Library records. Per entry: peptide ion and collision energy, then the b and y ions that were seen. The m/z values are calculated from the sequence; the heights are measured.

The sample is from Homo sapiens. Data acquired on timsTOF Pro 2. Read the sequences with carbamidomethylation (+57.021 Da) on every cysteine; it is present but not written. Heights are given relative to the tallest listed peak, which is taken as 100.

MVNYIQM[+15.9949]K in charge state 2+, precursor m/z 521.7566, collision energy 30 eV
231.116 57 b2
294.148 35 y2
345.159 67 b3
422.207 100 y3
508.222 30 b4
535.291 77 y4
621.307 54 b5
698.354 94 y5
749.365 36 b6
812.397 64 y6
911.466 24 y7

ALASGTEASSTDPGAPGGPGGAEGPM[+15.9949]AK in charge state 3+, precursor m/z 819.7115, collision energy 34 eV
343.198 18 b4
465.721 86 y10^2
501.267 48 b6
519.260 47 y5
571.269 100 y13^2
606.788 65 y14^2
630.309 73 b7
635.298 68 y15^2
683.825 44 y16^2
701.346 32 b8
741.338 82 y17^2
788.378 65 b9
833.382 38 y9
914.413 33 y21^2
1044.478 17 y12
1141.531 56 y13
1316.596 15 b15

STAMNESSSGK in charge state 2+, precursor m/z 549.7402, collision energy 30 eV
260.124 59 b3
378.198 72 y4
465.230 36 y5
594.273 32 y6
634.250 31 b6
708.316 87 y7
839.356 43 y8
910.393 100 y9

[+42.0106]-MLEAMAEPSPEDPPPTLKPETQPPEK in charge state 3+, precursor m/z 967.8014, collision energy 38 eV
416.185 35 b3
487.222 52 b4
618.263 100 b5
689.300 54 b6
779.927 36 y14^2
818.342 52 b7
950.489 45 y17^2
1042.531 71 y19^2
1142.571 35 y21^2

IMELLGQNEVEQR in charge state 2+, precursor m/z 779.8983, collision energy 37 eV
245.132 47 b2
303.178 20 y2
374.174 93 b3
432.220 30 y3
487.258 100 b4
531.289 35 y4
600.343 40 b5
657.364 19 b6
660.331 19 y5
774.374 15 y6
785.423 10 b7
902.433 14 y7
959.454 48 y8
1072.538 25 y9
1185.622 9 y10
1314.665 22 y11

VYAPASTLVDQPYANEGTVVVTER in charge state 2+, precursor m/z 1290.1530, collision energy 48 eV
263.139 64 b2
304.162 73 y2
334.176 67 b3
405.209 100 y3
431.229 64 b4
502.266 43 b5
504.278 90 y4
589.298 97 b6
603.346 23 y5
690.346 49 b7
702.414 47 y6
803.430 29 b8
860.484 31 y8
902.498 26 b9
989.526 36 y9
1017.525 13 b10
1145.584 12 b11

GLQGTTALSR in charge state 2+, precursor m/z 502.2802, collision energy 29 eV
262.151 17 y2
299.171 15 b3
375.235 20 y3
446.272 30 y4
457.241 7 b5
547.320 39 y5
648.367 33 y6
705.389 100 y7
833.448 21 y8

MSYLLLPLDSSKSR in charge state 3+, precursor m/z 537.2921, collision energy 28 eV
282.659 51 y5^2
382.143 47 b3
396.714 100 y7^2
445.241 46 y8^2
495.227 68 b4
564.310 11 y5
608.311 95 b5
679.337 19 y6
721.395 28 b6
1002.558 39 y9